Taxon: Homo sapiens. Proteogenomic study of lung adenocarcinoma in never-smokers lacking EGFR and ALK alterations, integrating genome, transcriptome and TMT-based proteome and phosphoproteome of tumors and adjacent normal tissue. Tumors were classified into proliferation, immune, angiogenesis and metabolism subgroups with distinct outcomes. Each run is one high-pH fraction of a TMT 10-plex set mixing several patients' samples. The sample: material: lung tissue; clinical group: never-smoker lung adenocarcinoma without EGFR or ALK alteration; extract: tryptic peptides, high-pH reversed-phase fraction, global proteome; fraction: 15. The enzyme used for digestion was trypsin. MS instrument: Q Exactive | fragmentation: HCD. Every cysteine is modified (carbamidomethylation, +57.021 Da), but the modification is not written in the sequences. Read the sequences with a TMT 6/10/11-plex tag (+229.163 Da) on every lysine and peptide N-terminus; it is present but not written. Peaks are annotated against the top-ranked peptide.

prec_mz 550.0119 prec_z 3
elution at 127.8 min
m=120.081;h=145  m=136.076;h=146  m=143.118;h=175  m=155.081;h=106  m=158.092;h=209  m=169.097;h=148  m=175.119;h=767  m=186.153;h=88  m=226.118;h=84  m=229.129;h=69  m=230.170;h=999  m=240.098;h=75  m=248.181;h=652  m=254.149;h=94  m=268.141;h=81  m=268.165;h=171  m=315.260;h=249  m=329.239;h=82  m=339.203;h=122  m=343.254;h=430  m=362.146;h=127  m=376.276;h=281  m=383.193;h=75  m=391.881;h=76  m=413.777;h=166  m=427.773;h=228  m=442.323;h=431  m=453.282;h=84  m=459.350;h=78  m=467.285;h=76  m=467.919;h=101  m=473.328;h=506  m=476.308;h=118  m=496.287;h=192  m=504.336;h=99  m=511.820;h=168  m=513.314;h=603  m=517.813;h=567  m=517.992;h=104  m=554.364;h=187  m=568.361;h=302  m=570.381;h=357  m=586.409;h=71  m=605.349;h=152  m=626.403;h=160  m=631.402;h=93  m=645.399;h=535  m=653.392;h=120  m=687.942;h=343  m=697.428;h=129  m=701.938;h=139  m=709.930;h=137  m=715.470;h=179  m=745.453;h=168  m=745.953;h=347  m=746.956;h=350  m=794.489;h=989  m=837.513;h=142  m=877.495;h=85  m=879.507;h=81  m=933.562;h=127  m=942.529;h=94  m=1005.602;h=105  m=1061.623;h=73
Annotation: {"y1 +R": 175.12, "y5": 513.31, "y6 +L": 626.40, "y8 +PA": 794.49, "y12++": 653.39, "b1 +L": 343.25, "b2 +V": 442.32, "b3 +Q": 570.38, "b5++ +QR": 427.77, "b7++ +PA": 511.82, "b8++ +L": 568.36, "b10++ +PG": 645.40, "b11++ +L": 701.94, "y1-NH3": 158.09, "y2-NH3": 229.13, "y5-NH3": 496.29, "y9-NH3": 933.56, "y9-NH3++": 467.29, "y10-NH3": 1061.62, "b5-NH3": 837.51, "b7-NH3": 1005.60, "a1": 315.26, "internal-PG": 155.08, "internal-PA": 169.10, "internal-LPG": 268.17, "internal-ALPG": 339.20, "intact tag": 230.17}
Peptide: LVQQRPALPGLAR (high, 99%)
Mods: only the fixed ones
Error: -0.5 ppm
Intensity explained: 56%
Cleavages seen: 9 of 12
Source protein: HEAT repeat-containing protein 3 (HEATR3, Q7Z4Q2)
Protein positions: 65-77
Taxon: Homo sapiens
Order not fixed by the main ion series: Q4-R5, P6-A7, P9-G10